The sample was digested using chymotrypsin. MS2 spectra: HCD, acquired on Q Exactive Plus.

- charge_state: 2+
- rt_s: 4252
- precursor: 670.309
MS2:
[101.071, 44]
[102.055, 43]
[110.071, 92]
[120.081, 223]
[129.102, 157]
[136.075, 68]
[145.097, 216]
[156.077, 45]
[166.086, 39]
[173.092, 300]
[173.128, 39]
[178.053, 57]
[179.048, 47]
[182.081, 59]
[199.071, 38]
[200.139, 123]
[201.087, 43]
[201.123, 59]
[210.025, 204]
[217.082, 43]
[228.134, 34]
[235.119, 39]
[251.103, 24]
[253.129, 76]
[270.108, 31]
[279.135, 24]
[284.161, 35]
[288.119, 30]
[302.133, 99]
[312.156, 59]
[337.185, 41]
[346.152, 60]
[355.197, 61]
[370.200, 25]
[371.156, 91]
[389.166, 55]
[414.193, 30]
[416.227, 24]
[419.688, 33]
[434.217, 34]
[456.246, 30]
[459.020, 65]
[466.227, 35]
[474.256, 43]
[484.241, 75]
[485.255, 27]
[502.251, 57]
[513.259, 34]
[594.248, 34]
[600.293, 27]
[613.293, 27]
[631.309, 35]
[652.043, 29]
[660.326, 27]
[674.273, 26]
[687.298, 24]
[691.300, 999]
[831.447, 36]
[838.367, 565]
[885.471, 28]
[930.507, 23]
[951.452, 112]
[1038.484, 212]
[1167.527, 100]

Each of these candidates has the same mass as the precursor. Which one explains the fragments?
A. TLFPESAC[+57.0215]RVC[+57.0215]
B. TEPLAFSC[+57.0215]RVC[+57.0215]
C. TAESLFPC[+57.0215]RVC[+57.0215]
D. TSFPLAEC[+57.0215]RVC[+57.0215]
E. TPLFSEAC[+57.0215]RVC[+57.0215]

It's C: TAESLFPC[+57.0215]RVC[+57.0215].

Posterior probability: 0.99
Annotated peaks: 179.048: y1; 434.217: y3; 594.248: y4; 691.300: y5; 346.152: y5++; 838.367: y6; 419.688: y6++; 951.452: y7; 1038.484: y8; 1167.527: y9; 173.092: b2; 302.133: b3; 389.166: b4; 502.251: b5; 674.273: y5-NH3; 371.156: b4-H2O; 484.241: b5-H2O; 631.309: b6-H2O; 145.097: a2; 474.256: a5; 173.128: internal-SL-CO; 199.071: internal-ES-H2O; 201.087: internal-AE; 201.123: internal-SL; 217.082: internal-ES; 270.108: internal-AES-H2O; 288.119: internal-AES; 414.193: internal-PC[+57.0215]R; 513.259: internal-PC[+57.0215]RV; 102.055: E immonium; 120.081: F immonium